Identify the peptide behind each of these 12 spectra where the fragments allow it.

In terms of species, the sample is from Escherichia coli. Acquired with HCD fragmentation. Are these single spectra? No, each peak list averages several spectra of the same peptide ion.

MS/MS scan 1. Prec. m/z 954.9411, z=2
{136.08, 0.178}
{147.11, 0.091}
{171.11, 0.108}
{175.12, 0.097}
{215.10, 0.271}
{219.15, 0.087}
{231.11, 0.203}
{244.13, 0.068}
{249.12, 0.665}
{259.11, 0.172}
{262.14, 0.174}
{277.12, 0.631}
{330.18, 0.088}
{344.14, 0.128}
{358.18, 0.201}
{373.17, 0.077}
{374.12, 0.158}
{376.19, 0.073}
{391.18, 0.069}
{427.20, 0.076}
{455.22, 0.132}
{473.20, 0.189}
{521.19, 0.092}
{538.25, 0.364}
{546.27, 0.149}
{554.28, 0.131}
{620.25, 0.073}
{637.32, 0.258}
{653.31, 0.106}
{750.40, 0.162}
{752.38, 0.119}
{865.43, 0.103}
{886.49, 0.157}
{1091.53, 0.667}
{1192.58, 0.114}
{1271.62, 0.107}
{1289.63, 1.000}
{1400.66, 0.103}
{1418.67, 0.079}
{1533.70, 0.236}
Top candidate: EFVDEPTPEDIVFEDK (99%)
Modified residues: none
Protein match: Iron-binding protein IscA (iscA, P0AAC8)
Marked peaks:
{136.08, 0.178} = unassigned
{147.11, 0.091} = y1
{171.11, 0.108} = unassigned
{175.12, 0.097} = unassigned
{215.10, 0.271} = internal-VD
{219.15, 0.087} = unassigned
{231.11, 0.203} = unassigned
{244.13, 0.068} = y2-H2O
{249.12, 0.665} = a2
{259.11, 0.172} = b2-H2O
{262.14, 0.174} = y2
{277.12, 0.631} = b2
{330.18, 0.088} = unassigned
{344.14, 0.128} = internal-VDE
{358.18, 0.201} = b3-H2O
{373.17, 0.077} = y3-H2O
{374.12, 0.158} = unassigned
{376.19, 0.073} = b3
{391.18, 0.069} = y3
{427.20, 0.076} = unassigned
{455.22, 0.132} = internal-PEDI
{473.20, 0.189} = b4-H2O
{521.19, 0.092} = unassigned
{538.25, 0.364} = y4
{546.27, 0.149} = y9^2
{554.28, 0.131} = internal-PEDIV
{620.25, 0.073} = b5
{637.32, 0.258} = y5
{653.31, 0.106} = internal-PTPEDI
{750.40, 0.162} = y6
{752.38, 0.119} = unassigned
{865.43, 0.103} = y7
{886.49, 0.157} = unassigned
{1091.53, 0.667} = y9
{1192.58, 0.114} = y10
{1271.62, 0.107} = y11-H2O
{1289.63, 1.000} = y11
{1400.66, 0.103} = y12-H2O
{1418.67, 0.079} = y12
{1533.70, 0.236} = y13

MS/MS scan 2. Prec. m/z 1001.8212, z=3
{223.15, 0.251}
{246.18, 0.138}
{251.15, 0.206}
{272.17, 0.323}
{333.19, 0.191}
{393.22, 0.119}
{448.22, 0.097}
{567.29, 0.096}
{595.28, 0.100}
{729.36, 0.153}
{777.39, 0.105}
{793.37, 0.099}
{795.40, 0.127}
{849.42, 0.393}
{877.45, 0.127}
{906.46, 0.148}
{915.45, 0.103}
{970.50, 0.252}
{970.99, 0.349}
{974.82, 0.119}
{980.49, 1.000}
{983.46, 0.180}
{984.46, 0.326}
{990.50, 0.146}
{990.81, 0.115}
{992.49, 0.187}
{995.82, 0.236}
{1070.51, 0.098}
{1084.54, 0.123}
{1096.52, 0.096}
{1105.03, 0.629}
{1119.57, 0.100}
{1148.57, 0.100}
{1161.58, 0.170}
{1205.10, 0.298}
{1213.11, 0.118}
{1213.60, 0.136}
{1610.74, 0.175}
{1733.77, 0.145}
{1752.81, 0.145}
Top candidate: ELTNHSLPEIGDAFGGRDHTTVLHAC[Carbamidomethyl]R (60%)
Marked peaks:
{223.15, 0.251} = unassigned
{246.18, 0.138} = unassigned
{251.15, 0.206} = unassigned
{272.17, 0.323} = unassigned
{333.19, 0.191} = unassigned
{393.22, 0.119} = unassigned
{448.22, 0.097} = unassigned
{567.29, 0.096} = a5
{595.28, 0.100} = b5
{729.36, 0.153} = unassigned
{777.39, 0.105} = b7-H2O
{793.37, 0.099} = unassigned
{795.40, 0.127} = b7
{849.42, 0.393} = y15^2
{877.45, 0.127} = unassigned
{906.46, 0.148} = unassigned
{915.45, 0.103} = unassigned
{970.50, 0.252} = unassigned
{970.99, 0.349} = unassigned
{974.82, 0.119} = unassigned
{980.49, 1.000} = unassigned
{983.46, 0.180} = y18-NH3^2
{984.46, 0.326} = unassigned
{990.50, 0.146} = unassigned
{990.81, 0.115} = unassigned
{992.49, 0.187} = unassigned
{995.82, 0.236} = p-H2O^3
{1070.51, 0.098} = unassigned
{1084.54, 0.123} = unassigned
{1096.52, 0.096} = y20-NH3^2
{1105.03, 0.629} = y20^2
{1119.57, 0.100} = unassigned
{1148.57, 0.100} = unassigned
{1161.58, 0.170} = y21^2
{1205.10, 0.298} = y22^2
{1213.11, 0.118} = unassigned
{1213.60, 0.136} = unassigned
{1610.74, 0.175} = unassigned
{1733.77, 0.145} = unassigned
{1752.81, 0.145} = unassigned

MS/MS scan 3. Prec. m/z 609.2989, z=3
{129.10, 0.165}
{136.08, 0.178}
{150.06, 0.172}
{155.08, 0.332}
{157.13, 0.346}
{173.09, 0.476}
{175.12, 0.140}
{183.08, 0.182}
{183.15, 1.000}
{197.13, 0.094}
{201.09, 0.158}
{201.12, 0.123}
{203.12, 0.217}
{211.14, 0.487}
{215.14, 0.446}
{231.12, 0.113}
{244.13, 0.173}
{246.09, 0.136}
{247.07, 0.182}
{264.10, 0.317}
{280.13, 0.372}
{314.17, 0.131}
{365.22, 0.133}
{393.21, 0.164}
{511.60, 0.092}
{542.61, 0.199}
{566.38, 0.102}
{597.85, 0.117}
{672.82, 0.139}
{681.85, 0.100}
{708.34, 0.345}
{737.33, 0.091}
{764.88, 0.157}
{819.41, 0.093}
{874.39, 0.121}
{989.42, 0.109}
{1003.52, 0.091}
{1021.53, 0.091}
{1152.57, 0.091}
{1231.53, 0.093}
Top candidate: EAPLAIELDHDKVMNM (99%)
Modified residues: none
Protein match: Large ribosomal subunit protein bL25 (rplY, P68919)
Marked peaks:
{129.10, 0.165} = unassigned
{136.08, 0.178} = unassigned
{150.06, 0.172} = y1
{155.08, 0.332} = unassigned
{157.13, 0.346} = unassigned
{173.09, 0.476} = a2
{175.12, 0.140} = unassigned
{183.08, 0.182} = b2-H2O
{183.15, 1.000} = unassigned
{197.13, 0.094} = unassigned
{201.09, 0.158} = b2
{201.12, 0.123} = unassigned
{203.12, 0.217} = unassigned
{211.14, 0.487} = unassigned
{215.14, 0.446} = unassigned
{231.12, 0.113} = unassigned
{244.13, 0.173} = unassigned
{246.09, 0.136} = y2-H2O
{247.07, 0.182} = y2-NH3
{264.10, 0.317} = y2
{280.13, 0.372} = b3-H2O
{314.17, 0.131} = internal-AIE
{365.22, 0.133} = unassigned
{393.21, 0.164} = b4-H2O
{511.60, 0.092} = unassigned
{542.61, 0.199} = y14^3
{566.38, 0.102} = unassigned
{597.85, 0.117} = unassigned
{672.82, 0.139} = y11^2
{681.85, 0.100} = unassigned
{708.34, 0.345} = y12^2
{737.33, 0.091} = y6
{764.88, 0.157} = y13^2
{819.41, 0.093} = unassigned
{874.39, 0.121} = y7
{989.42, 0.109} = y8
{1003.52, 0.091} = unassigned
{1021.53, 0.091} = unassigned
{1152.57, 0.091} = unassigned
{1231.53, 0.093} = unassigned

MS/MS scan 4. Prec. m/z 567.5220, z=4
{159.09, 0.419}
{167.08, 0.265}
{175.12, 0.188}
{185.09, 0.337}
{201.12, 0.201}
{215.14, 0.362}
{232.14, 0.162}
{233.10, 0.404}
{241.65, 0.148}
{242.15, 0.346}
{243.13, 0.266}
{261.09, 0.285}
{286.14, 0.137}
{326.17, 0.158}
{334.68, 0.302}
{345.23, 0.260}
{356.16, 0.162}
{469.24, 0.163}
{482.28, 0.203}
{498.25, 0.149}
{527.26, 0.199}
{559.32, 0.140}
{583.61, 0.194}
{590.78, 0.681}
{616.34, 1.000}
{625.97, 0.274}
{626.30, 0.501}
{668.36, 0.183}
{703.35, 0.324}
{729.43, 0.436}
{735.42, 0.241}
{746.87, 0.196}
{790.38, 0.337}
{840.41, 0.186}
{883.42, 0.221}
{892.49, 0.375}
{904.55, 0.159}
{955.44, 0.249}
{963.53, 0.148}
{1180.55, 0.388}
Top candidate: EMIQWSSPKPQN[Deamidated]GDWHIGR (99%)
Modified residues: deamidation on N12
Protein match: Probable hypoxanthine oxidase XdhD (xdhD, Q46814)
Marked peaks:
{159.09, 0.419} = imm(W)
{167.08, 0.265} = internal-SP-H2O
{175.12, 0.188} = y1
{185.09, 0.337} = internal-SP
{201.12, 0.201} = unassigned
{215.14, 0.362} = unassigned
{232.14, 0.162} = y2
{233.10, 0.404} = a2
{241.65, 0.148} = y4^2
{242.15, 0.346} = internal-IQ
{243.13, 0.266} = unassigned
{261.09, 0.285} = b2
{286.14, 0.137} = unassigned
{326.17, 0.158} = y5-NH3^2
{334.68, 0.302} = y5^2
{345.23, 0.260} = y3
{356.16, 0.162} = b3-H2O
{469.24, 0.163} = y12^3
{482.28, 0.203} = y4
{498.25, 0.149} = y13^3
{527.26, 0.199} = y14^3
{559.32, 0.140} = unassigned
{583.61, 0.194} = unassigned
{590.78, 0.681} = y10^2
{616.34, 1.000} = unassigned
{625.97, 0.274} = unassigned
{626.30, 0.501} = unassigned
{668.36, 0.183} = y5
{703.35, 0.324} = y12^2
{729.43, 0.436} = unassigned
{735.42, 0.241} = unassigned
{746.87, 0.196} = y13^2
{790.38, 0.337} = y14^2
{840.41, 0.186} = y7
{883.42, 0.221} = y15^2
{892.49, 0.375} = unassigned
{904.55, 0.159} = unassigned
{955.44, 0.249} = y8
{963.53, 0.148} = unassigned
{1180.55, 0.388} = y10

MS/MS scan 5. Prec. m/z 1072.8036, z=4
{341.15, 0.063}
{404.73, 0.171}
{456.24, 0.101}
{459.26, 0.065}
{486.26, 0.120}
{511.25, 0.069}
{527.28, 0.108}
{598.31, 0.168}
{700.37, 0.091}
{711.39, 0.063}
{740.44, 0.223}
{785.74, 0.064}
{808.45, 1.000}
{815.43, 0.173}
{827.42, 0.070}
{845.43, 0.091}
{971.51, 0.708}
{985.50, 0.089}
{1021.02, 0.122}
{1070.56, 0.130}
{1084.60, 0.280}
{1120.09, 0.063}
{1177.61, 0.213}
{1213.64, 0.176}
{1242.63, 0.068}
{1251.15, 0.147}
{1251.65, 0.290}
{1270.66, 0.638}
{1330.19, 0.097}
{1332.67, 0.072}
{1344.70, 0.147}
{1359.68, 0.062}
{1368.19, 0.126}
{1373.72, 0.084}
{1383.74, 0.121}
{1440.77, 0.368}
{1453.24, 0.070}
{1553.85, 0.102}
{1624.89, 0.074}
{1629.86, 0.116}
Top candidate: EKPTFLVANKTDGLDPDQAVVDFYALGLGEIYPIAASHGR (98%)
Modified residues: none
Marked peaks:
{341.15, 0.063} = internal-PDQ
{404.73, 0.171} = y8^2
{456.24, 0.101} = unassigned
{459.26, 0.065} = internal-PTFL
{486.26, 0.120} = y9^2
{511.25, 0.069} = internal-PDQAV
{527.28, 0.108} = y5
{598.31, 0.168} = y6
{700.37, 0.091} = unassigned
{711.39, 0.063} = y7
{740.44, 0.223} = unassigned
{785.74, 0.064} = unassigned
{808.45, 1.000} = y8
{815.43, 0.173} = b15^2
{827.42, 0.070} = unassigned
{845.43, 0.091} = unassigned
{971.51, 0.708} = y9
{985.50, 0.089} = b18^2
{1021.02, 0.122} = b19^2
{1070.56, 0.130} = b20^2
{1084.60, 0.280} = y10
{1120.09, 0.063} = b21^2
{1177.61, 0.213} = b22^2
{1213.64, 0.176} = y11
{1242.63, 0.068} = b23-NH3^2
{1251.15, 0.147} = b23^2
{1251.65, 0.290} = b23^2+i
{1270.66, 0.638} = y12
{1330.19, 0.097} = y25^2
{1332.67, 0.072} = b24^2
{1344.70, 0.147} = unassigned
{1359.68, 0.062} = b25-NH3^2
{1368.19, 0.126} = b25^2
{1373.72, 0.084} = unassigned
{1383.74, 0.121} = y13
{1440.77, 0.368} = y14
{1453.24, 0.070} = b27^2
{1553.85, 0.102} = y15
{1624.89, 0.074} = y16
{1629.86, 0.116} = b15

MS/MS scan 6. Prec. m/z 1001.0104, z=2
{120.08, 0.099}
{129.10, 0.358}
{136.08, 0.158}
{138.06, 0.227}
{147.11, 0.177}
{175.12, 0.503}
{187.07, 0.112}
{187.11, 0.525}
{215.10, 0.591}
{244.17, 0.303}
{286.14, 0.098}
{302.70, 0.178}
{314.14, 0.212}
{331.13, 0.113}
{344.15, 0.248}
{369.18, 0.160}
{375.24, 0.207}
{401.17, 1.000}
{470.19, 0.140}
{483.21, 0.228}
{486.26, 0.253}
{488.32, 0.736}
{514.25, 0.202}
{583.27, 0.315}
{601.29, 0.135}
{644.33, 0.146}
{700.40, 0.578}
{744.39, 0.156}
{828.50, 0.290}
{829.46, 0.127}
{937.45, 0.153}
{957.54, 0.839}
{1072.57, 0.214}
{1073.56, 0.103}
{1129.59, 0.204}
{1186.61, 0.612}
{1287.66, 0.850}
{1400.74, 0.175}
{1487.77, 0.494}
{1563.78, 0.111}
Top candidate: DVEGISITGGN[Deamidated]EKPDISIR (99%)
Modified residues: deamidation on N11
Marked peaks:
{120.08, 0.099} = unassigned
{129.10, 0.358} = unassigned
{136.08, 0.158} = unassigned
{138.06, 0.227} = unassigned
{147.11, 0.177} = unassigned
{175.12, 0.503} = y1
{187.07, 0.112} = internal-EG
{187.11, 0.525} = a2
{215.10, 0.591} = b2
{244.17, 0.303} = unassigned
{286.14, 0.098} = internal-VEG
{302.70, 0.178} = unassigned
{314.14, 0.212} = unassigned
{331.13, 0.113} = internal-TGGN[Deamidated]
{344.15, 0.248} = b3
{369.18, 0.160} = unassigned
{375.24, 0.207} = y3
{401.17, 1.000} = b4
{470.19, 0.140} = unassigned
{483.21, 0.228} = unassigned
{486.26, 0.253} = a5
{488.32, 0.736} = y4
{514.25, 0.202} = b5
{583.27, 0.315} = b6-H2O
{601.29, 0.135} = b6
{644.33, 0.146} = y12^2
{700.40, 0.578} = y6
{744.39, 0.156} = y14^2
{828.50, 0.290} = y7
{829.46, 0.127} = unassigned
{937.45, 0.153} = unassigned
{957.54, 0.839} = y8
{1072.57, 0.214} = y9
{1073.56, 0.103} = y9+i
{1129.59, 0.204} = y10
{1186.61, 0.612} = y11
{1287.66, 0.850} = y12
{1400.74, 0.175} = y13
{1487.77, 0.494} = y14
{1563.78, 0.111} = unassigned

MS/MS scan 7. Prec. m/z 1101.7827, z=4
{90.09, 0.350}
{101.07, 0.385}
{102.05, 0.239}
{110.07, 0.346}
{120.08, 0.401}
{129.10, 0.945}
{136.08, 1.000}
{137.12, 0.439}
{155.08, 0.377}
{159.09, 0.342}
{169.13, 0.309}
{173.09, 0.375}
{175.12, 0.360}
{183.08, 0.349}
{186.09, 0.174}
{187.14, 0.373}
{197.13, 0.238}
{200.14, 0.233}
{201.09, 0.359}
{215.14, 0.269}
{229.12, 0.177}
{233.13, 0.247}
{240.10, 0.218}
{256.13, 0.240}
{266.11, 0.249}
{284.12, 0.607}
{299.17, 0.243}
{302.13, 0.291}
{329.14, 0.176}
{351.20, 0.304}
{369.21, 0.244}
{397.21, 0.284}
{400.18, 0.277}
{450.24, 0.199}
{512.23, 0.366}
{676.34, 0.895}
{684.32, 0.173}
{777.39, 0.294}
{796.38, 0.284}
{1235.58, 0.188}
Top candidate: EATIDVNALAAKQPVTEQEIASYYEQNKNNFM[Oxidation]TPEQFR (60%)
Marked peaks:
{90.09, 0.350} = unassigned
{101.07, 0.385} = imm(Q)
{102.05, 0.239} = a1
{110.07, 0.346} = unassigned
{120.08, 0.401} = imm(F)
{129.10, 0.945} = unassigned
{136.08, 1.000} = imm(Y)
{137.12, 0.439} = unassigned
{155.08, 0.377} = unassigned
{159.09, 0.342} = unassigned
{169.13, 0.309} = internal-PV-CO
{173.09, 0.375} = a2
{175.12, 0.360} = y1
{183.08, 0.349} = b2-H2O
{186.09, 0.174} = internal-NA
{187.14, 0.373} = internal-TI-CO
{197.13, 0.238} = internal-PV
{200.14, 0.233} = internal-AK
{201.09, 0.359} = b2
{215.14, 0.269} = internal-TI
{229.12, 0.177} = internal-ID
{233.13, 0.247} = unassigned
{240.10, 0.218} = unassigned
{256.13, 0.240} = unassigned
{266.11, 0.249} = unassigned
{284.12, 0.607} = b3-H2O
{299.17, 0.243} = internal-NAL
{302.13, 0.291} = b3
{329.14, 0.176} = internal-DVN
{351.20, 0.304} = unassigned
{369.21, 0.244} = unassigned
{397.21, 0.284} = b4-H2O
{400.18, 0.277} = internal-DVNA
{450.24, 0.199} = y3
{512.23, 0.366} = b5-H2O
{676.34, 0.895} = y5
{684.32, 0.173} = internal-PVTEQE
{777.39, 0.294} = y6
{796.38, 0.284} = b8-H2O
{1235.58, 0.188} = y10-CH4SO

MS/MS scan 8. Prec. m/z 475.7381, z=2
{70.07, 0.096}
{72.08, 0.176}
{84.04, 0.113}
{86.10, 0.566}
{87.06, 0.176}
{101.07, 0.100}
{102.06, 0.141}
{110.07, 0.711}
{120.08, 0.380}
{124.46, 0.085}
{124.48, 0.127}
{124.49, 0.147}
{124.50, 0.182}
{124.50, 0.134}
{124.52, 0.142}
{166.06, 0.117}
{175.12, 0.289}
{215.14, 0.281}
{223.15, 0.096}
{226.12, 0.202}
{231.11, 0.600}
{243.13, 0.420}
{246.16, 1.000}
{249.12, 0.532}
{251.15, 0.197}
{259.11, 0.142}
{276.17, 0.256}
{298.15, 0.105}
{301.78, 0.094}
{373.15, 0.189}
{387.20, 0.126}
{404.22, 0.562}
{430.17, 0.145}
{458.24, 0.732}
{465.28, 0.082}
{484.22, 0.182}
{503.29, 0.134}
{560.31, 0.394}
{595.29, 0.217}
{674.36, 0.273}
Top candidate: EFNGVQTR (99%)
Modified residues: none
Marked peaks:
{70.07, 0.096} = unassigned
{72.08, 0.176} = imm(V)
{84.04, 0.113} = imm(E-H2O)
{86.10, 0.566} = unassigned
{87.06, 0.176} = imm(N)
{101.07, 0.100} = imm(Q)
{102.06, 0.141} = a1
{110.07, 0.711} = unassigned
{120.08, 0.380} = imm(F)
{124.46, 0.085} = unassigned
{124.48, 0.127} = unassigned
{124.49, 0.147} = unassigned
{124.50, 0.182} = unassigned
{124.50, 0.134} = unassigned
{124.52, 0.142} = unassigned
{166.06, 0.117} = unassigned
{175.12, 0.289} = y1
{215.14, 0.281} = unassigned
{223.15, 0.096} = unassigned
{226.12, 0.202} = unassigned
{231.11, 0.600} = unassigned
{243.13, 0.420} = unassigned
{246.16, 1.000} = unassigned
{249.12, 0.532} = a2
{251.15, 0.197} = unassigned
{259.11, 0.142} = b2-H2O
{276.17, 0.256} = y2
{298.15, 0.105} = unassigned
{301.78, 0.094} = unassigned
{373.15, 0.189} = b3-H2O
{387.20, 0.126} = y3-NH3
{404.22, 0.562} = y3
{430.17, 0.145} = b4-H2O
{458.24, 0.732} = unassigned
{465.28, 0.082} = unassigned
{484.22, 0.182} = unassigned
{503.29, 0.134} = y4
{560.31, 0.394} = y5
{595.29, 0.217} = unassigned
{674.36, 0.273} = y6

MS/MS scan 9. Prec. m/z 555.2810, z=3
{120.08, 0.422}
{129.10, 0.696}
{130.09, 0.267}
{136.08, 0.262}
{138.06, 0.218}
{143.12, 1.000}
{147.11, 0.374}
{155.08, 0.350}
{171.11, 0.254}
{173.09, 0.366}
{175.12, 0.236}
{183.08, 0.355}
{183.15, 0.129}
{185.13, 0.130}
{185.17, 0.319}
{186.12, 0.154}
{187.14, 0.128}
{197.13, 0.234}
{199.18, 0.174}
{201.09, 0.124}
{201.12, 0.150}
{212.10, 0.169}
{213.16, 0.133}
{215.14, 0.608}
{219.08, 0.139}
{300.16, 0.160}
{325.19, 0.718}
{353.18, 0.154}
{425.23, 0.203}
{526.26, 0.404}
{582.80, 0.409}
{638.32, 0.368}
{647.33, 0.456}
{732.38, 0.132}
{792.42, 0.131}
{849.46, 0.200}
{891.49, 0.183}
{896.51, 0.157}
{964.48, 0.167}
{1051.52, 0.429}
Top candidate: EAGIELSDFVRGNEK (99%)
Modified residues: none
Protein match: NH(3)-dependent NAD(+) synthetase (nadE, P18843)
Marked peaks:
{120.08, 0.422} = imm(F)
{129.10, 0.696} = y1-H2O
{130.09, 0.267} = y1-NH3
{136.08, 0.262} = unassigned
{138.06, 0.218} = unassigned
{143.12, 1.000} = internal-GI-CO
{147.11, 0.374} = y1
{155.08, 0.350} = unassigned
{171.11, 0.254} = internal-GI
{173.09, 0.366} = a2
{175.12, 0.236} = unassigned
{183.08, 0.355} = b2-H2O
{183.15, 0.129} = unassigned
{185.13, 0.130} = unassigned
{185.17, 0.319} = unassigned
{186.12, 0.154} = unassigned
{187.14, 0.128} = unassigned
{197.13, 0.234} = unassigned
{199.18, 0.174} = unassigned
{201.09, 0.124} = b2
{201.12, 0.150} = internal-LS
{212.10, 0.169} = unassigned
{213.16, 0.133} = unassigned
{215.14, 0.608} = unassigned
{219.08, 0.139} = unassigned
{300.16, 0.160} = internal-GIE
{325.19, 0.718} = unassigned
{353.18, 0.154} = b4-H2O
{425.23, 0.203} = y7^2
{526.26, 0.404} = y9^2
{582.80, 0.409} = y10^2
{638.32, 0.368} = y11-H2O^2
{647.33, 0.456} = y11^2
{732.38, 0.132} = y13^2
{792.42, 0.131} = unassigned
{849.46, 0.200} = y7
{891.49, 0.183} = unassigned
{896.51, 0.157} = unassigned
{964.48, 0.167} = y8
{1051.52, 0.429} = y9

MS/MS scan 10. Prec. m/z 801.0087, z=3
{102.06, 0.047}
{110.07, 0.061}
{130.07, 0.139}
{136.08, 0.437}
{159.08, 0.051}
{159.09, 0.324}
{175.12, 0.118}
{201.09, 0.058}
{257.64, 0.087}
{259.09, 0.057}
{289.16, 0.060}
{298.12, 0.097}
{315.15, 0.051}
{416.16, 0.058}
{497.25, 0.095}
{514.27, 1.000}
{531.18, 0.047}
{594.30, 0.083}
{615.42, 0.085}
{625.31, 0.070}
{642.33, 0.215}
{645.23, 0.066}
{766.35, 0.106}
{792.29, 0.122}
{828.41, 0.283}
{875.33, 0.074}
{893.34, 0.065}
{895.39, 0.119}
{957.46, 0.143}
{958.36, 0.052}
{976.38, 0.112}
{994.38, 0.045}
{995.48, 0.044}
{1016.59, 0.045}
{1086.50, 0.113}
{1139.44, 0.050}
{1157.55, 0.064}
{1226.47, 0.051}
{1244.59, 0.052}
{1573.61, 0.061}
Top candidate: DYHDNFTTYSAEEWQPQNR (99%)
Modified residues: none
Marked peaks:
{102.06, 0.047} = imm(E)
{110.07, 0.061} = imm(H)
{130.07, 0.139} = unassigned
{136.08, 0.437} = imm(Y)
{159.08, 0.051} = internal-SA
{159.09, 0.324} = imm(W)
{175.12, 0.118} = y1
{201.09, 0.058} = internal-AE
{257.64, 0.087} = y4^2
{259.09, 0.057} = internal-EE
{289.16, 0.060} = y2
{298.12, 0.097} = unassigned
{315.15, 0.051} = internal-WQ
{416.16, 0.058} = b3
{497.25, 0.095} = y4-NH3
{514.27, 1.000} = y4
{531.18, 0.047} = b4
{594.30, 0.083} = unassigned
{615.42, 0.085} = unassigned
{625.31, 0.070} = y5-NH3
{642.33, 0.215} = y5
{645.23, 0.066} = b5
{766.35, 0.106} = unassigned
{792.29, 0.122} = b6
{828.41, 0.283} = y6
{875.33, 0.074} = b7-H2O
{893.34, 0.065} = b7
{895.39, 0.119} = unassigned
{957.46, 0.143} = y7
{958.36, 0.052} = unassigned
{976.38, 0.112} = b8-H2O
{994.38, 0.045} = b8
{995.48, 0.044} = unassigned
{1016.59, 0.045} = unassigned
{1086.50, 0.113} = y8
{1139.44, 0.050} = b9-H2O
{1157.55, 0.064} = unassigned
{1226.47, 0.051} = b10-H2O
{1244.59, 0.052} = unassigned
{1573.61, 0.061} = b13

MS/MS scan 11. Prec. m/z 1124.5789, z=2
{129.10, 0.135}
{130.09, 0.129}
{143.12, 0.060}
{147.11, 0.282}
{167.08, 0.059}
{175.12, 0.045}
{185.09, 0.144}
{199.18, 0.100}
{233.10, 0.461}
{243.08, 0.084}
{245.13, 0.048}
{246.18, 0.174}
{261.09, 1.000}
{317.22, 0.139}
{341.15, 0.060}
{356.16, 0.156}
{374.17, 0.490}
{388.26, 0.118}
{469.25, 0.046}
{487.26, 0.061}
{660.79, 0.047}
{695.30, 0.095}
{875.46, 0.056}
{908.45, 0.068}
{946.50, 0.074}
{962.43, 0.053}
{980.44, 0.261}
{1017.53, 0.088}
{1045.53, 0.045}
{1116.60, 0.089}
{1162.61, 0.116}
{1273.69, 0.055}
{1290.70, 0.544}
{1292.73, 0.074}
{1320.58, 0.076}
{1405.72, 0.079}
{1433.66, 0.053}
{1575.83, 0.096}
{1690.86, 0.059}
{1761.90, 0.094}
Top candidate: EMLIADGIDPNELLNSLAAVK with a sodium ion in place of a proton (+21.982 Da) (unlocalised) (99%)
Protein match: DNA-binding protein H-NS (hns, P0ACF8)
Marked peaks:
{129.10, 0.135} = y1-H2O
{130.09, 0.129} = y1-NH3
{143.12, 0.060} = unassigned
{147.11, 0.282} = y1
{167.08, 0.059} = unassigned
{175.12, 0.045} = unassigned
{185.09, 0.144} = unassigned
{199.18, 0.100} = unassigned
{233.10, 0.461} = a2
{243.08, 0.084} = b2-H2O
{245.13, 0.048} = internal-ML
{246.18, 0.174} = y2
{261.09, 1.000} = b2
{317.22, 0.139} = y3
{341.15, 0.060} = unassigned
{356.16, 0.156} = b3-H2O
{374.17, 0.490} = b3
{388.26, 0.118} = y4
{469.25, 0.046} = b4-H2O
{487.26, 0.061} = b4
{660.79, 0.047} = unassigned
{695.30, 0.095} = unassigned
{875.46, 0.056} = unassigned
{908.45, 0.068} = unassigned
{946.50, 0.074} = unassigned
{962.43, 0.053} = unassigned
{980.44, 0.261} = unassigned
{1017.53, 0.088} = unassigned
{1045.53, 0.045} = unassigned
{1116.60, 0.089} = unassigned
{1162.61, 0.116} = unassigned
{1273.69, 0.055} = y12-NH3
{1290.70, 0.544} = y12
{1292.73, 0.074} = unassigned
{1320.58, 0.076} = b12
{1405.72, 0.079} = y13
{1433.66, 0.053} = b13
{1575.83, 0.096} = y15
{1690.86, 0.059} = y16
{1761.90, 0.094} = y17

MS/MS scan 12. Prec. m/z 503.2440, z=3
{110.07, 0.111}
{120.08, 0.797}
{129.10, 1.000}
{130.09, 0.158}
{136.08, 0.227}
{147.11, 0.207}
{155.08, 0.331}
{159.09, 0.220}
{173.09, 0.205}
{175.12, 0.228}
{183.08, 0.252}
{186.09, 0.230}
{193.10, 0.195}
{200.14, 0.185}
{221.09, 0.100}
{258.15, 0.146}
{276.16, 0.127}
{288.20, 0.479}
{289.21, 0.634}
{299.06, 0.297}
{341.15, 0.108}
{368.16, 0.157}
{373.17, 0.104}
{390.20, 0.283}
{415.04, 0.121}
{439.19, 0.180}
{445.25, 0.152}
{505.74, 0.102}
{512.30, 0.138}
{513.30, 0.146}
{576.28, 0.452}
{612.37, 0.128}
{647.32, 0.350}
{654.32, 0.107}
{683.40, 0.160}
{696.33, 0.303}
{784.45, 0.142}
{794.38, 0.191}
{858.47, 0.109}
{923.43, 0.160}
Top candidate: EAGQAKEFAWNEK (99%)
Modified residues: none
Marked peaks:
{110.07, 0.111} = unassigned
{120.08, 0.797} = imm(F)
{129.10, 1.000} = y1-H2O
{130.09, 0.158} = y1-NH3
{136.08, 0.227} = unassigned
{147.11, 0.207} = y1
{155.08, 0.331} = unassigned
{159.09, 0.220} = imm(W)
{173.09, 0.205} = a2
{175.12, 0.228} = unassigned
{183.08, 0.252} = b2-H2O
{186.09, 0.230} = internal-GQ
{193.10, 0.195} = unassigned
{200.14, 0.185} = internal-AK
{221.09, 0.100} = unassigned
{258.15, 0.146} = y2-H2O
{276.16, 0.127} = y2
{288.20, 0.479} = unassigned
{289.21, 0.634} = unassigned
{299.06, 0.297} = unassigned
{341.15, 0.108} = unassigned
{368.16, 0.157} = b4-H2O
{373.17, 0.104} = y3-NH3
{390.20, 0.283} = y3
{415.04, 0.121} = unassigned
{439.19, 0.180} = b5-H2O
{445.25, 0.152} = unassigned
{505.74, 0.102} = unassigned
{512.30, 0.138} = unassigned
{513.30, 0.146} = unassigned
{576.28, 0.452} = y4
{612.37, 0.128} = unassigned
{647.32, 0.350} = y5
{654.32, 0.107} = y11^2
{683.40, 0.160} = unassigned
{696.33, 0.303} = b7-H2O
{784.45, 0.142} = unassigned
{794.38, 0.191} = y6
{858.47, 0.109} = unassigned
{923.43, 0.160} = y7